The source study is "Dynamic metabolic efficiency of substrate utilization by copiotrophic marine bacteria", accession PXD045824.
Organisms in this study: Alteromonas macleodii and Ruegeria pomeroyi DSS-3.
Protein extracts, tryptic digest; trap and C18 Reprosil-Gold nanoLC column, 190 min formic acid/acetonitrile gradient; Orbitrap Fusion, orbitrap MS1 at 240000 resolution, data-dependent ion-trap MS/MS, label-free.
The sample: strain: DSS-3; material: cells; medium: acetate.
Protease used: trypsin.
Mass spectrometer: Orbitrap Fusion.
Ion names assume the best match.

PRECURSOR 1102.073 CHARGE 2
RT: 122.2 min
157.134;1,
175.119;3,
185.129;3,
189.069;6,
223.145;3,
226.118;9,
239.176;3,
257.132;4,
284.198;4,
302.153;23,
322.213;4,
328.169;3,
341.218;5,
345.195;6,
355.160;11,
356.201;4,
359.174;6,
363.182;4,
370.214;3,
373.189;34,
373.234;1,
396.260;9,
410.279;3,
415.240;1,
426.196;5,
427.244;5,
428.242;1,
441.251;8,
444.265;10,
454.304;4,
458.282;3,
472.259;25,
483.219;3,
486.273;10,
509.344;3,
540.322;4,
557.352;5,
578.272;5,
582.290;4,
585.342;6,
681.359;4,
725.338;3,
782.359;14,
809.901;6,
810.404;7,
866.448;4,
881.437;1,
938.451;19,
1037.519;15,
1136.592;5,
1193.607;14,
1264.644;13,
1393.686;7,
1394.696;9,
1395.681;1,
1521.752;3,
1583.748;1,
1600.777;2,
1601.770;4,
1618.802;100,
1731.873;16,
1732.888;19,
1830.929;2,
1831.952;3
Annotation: 157.134 int(LA-CO) | 175.119 y1 | 185.129 int(LA) | 189.069 b2 | 226.118 int(PQ) | 284.198 int(LAV) | 302.153 b3 | 345.195 a4 | 355.160 int(PQE) | 363.182 y3 | 373.189 b4 | 415.240 int(MLAV) | 426.196 int(PQEA) | 444.265 a5 | 472.259 b5 | 483.219 int(PQEAG) | 578.272 y6 | 582.290 int(PQEAGV) | 585.342 b6 | 725.338 y7 | 782.359 y8 | 809.901 y17²⁺ | 810.404 y17²⁺ isotope | 866.448 y18²⁺ | 881.437 y9 | 938.451 y10 | 1037.519 y11 | 1136.592 y12 | 1193.607 y13 | 1264.644 y14 | 1393.686 y15 | 1394.696 y15 isotope | 1521.752 y16 | 1600.777 y17-H2O | 1601.770 y17-NH3 | 1618.802 y17 | 1731.873 y18 | 1732.888 y18 isotope | 1830.929 y19
Peptide candidates:
1. GMLAVLPQEAGVVGVGFGSAGMR (99%)
Modified residues: none | Chemical formula: C96H159N27O28S2 | Calculated mass: 2202.1289 Da | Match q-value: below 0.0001 | Source protein: Solute-binding protein SPO1773 (dctP, Q5LSJ5) | Taxon: Ruegeria pomeroyi | Residues whose order the peaks leave open: G1-M2, G18-A20, G21-M22